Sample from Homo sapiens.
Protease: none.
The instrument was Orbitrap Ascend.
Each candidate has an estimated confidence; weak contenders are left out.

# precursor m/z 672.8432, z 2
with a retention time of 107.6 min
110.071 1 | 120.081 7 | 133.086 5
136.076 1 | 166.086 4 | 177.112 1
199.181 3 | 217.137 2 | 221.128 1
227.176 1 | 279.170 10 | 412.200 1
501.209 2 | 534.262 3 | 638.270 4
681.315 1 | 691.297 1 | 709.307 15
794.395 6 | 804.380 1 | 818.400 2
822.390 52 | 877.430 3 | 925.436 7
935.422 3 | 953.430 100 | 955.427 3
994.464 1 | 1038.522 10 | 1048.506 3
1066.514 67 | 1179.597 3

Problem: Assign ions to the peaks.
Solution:
166.086  y1 +F
279.170  y2 +I
501.209  b4
638.270  b5 +H
709.307  b6 +A
822.390  b7 +L
953.430  b8 +M
1066.514  b9 +I
1179.597  b10 +I
691.297  b6-18
804.380  b7-18
935.422  b8-18
1048.506  b9-18
221.128  a2
681.315  a6
794.395  a7
925.436  a8
1038.522  a9
199.181  int. II-28
227.176  int. II
110.071  imm. H
120.081  imm. F

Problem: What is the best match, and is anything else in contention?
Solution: TFHDHALMIIF (confidence 99%)